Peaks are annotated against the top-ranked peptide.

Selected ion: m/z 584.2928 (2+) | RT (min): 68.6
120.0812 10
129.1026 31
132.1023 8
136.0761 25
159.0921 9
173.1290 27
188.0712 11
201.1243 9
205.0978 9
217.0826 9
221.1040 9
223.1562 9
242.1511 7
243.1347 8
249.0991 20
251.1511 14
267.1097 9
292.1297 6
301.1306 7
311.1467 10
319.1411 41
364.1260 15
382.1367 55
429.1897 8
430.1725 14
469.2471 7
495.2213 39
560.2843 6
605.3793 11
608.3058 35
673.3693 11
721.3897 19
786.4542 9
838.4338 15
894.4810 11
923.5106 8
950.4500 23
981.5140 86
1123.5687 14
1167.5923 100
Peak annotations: 319.1411 is y2 +HY; 560.2843 is y4 +IQ; 673.3693 is y5 +L; 786.4542 is y6 +L; 923.5106 is y7 +H; 382.1367 is b3 +DEH; 495.2213 is b4 +L; 608.3058 is b5 +L; 721.3897 is b6 +I; 301.1306 is y2-H2O; 429.1897 is y3-H2O; 430.1725 is y3-NH3; 364.1260 is b3-H2O; 217.0826 is a2; 136.0761 is immonium Y
Proposed sequence: DEHLLIQHY 99%
Chemical formula: C53H78N14O16
Calculated mass: 1166.5720 Da
Mass error: -0.8 ppm
Intensity explained: 39%
Backbone bonds with an ion: 6 of 8
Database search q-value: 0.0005
From protein: Dystrophin (DMD, P11532)
Residues: 3467-3475
Taxon: Homo sapiens
Neutral mass: 1166.571 Da

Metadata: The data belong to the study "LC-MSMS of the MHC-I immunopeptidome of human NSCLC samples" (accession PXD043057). The sample was obtained from Homo sapiens. Recorded for this sample: material: lung tumor tissue; clinical group: non-small cell lung carcinoma; extract: MHC class I immunoprecipitation (W6/32), eluted peptides. The peptides under study were measured in the absence of a protease digestion step. Data were collected on orbitrap.